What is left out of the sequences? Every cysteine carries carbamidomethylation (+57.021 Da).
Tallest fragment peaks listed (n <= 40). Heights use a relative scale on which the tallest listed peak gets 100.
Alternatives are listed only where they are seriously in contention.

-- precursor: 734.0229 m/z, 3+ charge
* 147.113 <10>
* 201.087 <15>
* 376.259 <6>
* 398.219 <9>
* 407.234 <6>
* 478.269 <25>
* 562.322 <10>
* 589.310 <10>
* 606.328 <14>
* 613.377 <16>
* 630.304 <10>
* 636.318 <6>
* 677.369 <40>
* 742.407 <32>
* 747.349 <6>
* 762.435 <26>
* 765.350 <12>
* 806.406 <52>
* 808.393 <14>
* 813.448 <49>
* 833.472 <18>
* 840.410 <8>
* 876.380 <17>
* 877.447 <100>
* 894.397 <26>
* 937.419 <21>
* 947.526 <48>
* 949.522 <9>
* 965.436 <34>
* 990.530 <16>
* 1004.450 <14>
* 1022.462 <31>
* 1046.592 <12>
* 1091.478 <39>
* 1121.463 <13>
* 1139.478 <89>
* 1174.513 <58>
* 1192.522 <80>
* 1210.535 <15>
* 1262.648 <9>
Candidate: EAAVHQEEAGSTLAEAQAM[+15.9949]LK
Estimated confidence: confident
PTMs: oxidation on M19
Elemental formula: C91H150N26O35S
Share of listed intensity explained: 63%
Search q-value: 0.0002
Protein's organism: Trichoplusia ni
Residues the ladder does not order: E1-A2, A3-Q6, S11-T12, M19-L20
Fragment annotation: y(8)+ = 877.447, b(12)-H2O+ = 1192.522, y(7)+ = 806.406, y(8)-CH4SO+ = 813.448, y(6)+ = 677.369, b(11)-H2O+ = 1091.478, b(9)+ = 965.436, y(7)-CH4SO+ = 742.407, b(10)+ = 1022.462, b(8)+ = 894.397, y(4)+ = 478.269, b(8)-H2O+ = 876.380, y(9)+ = 990.530, b(12)+ = 1210.535, b(2)+ = 201.087, y(5)+ = 606.328, b(10)-H2O+ = 1004.450, b(7)+ = 765.350, y(1)+ = 147.113, y(5)-NH3+ = 589.310, y(3)+ = 407.234, b(6)+ = 636.318, b(7)-H2O+ = 747.349

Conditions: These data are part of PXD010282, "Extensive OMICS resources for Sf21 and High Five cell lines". Species in the dataset: Spodoptera frugiperda and Trichoplusia ni. Sample conditions: strain: High Five; material: cells; extract: tryptic peptides, high pH reversed-phase prefractionated; method: MaxQuant Andromeda peak list, HCD FTMS. Proteolytic enzyme: trypsin. The software merged each recognised isotope cluster into one peak at charge 1.